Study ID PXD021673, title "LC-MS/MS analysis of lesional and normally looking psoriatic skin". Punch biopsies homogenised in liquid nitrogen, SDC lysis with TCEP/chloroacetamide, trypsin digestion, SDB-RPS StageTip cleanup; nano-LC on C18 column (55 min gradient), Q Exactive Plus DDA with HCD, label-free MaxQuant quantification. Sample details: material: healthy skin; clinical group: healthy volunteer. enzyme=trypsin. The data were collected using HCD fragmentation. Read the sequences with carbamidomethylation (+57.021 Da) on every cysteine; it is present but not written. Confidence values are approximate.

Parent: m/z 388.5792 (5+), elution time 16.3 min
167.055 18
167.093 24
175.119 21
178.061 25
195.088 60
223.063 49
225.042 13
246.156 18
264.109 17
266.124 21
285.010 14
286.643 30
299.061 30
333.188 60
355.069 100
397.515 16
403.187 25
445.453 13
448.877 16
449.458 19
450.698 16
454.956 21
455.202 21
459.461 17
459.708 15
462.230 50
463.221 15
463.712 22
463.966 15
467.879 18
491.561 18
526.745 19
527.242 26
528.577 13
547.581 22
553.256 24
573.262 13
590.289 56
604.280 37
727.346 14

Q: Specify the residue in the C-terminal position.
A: Arginine (R).

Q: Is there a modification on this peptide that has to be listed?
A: The answer is no.

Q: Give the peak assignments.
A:
m/z 195.088: int(GH)
m/z 333.188: y3
m/z 590.289: y5
m/z 462.230: y4
m/z 604.280: y10^2
m/z 286.643: y5-H2O^2
m/z 527.242: y9-NH3^2
m/z 403.187: y10^3
m/z 553.256: y15^3
m/z 167.093: int(GH-CO)
m/z 175.119: y1
m/z 266.124: int(HQ)
m/z 526.745: y9-H2O^2
m/z 246.156: y2
m/z 467.879: y12^3
m/z 491.561: y13^3
m/z 264.109: b3-H2O
m/z 448.877: y11^3
m/z 727.346: y6
m/z 573.262: y5-NH3

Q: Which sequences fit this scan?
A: SGHGQAGHHQQSHQESAR 99%

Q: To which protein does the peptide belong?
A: Filaggrin (FLG, P20930), residues 763 to 780.

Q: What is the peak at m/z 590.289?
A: m/z: 590.289 | Ion: y5 | Description: the last 5 residues (QESAR), charge 1+

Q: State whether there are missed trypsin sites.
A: It has none.

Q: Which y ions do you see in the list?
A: y1, y2, y3, y4, y5, y6, y10, y11, y12, y13 and y15.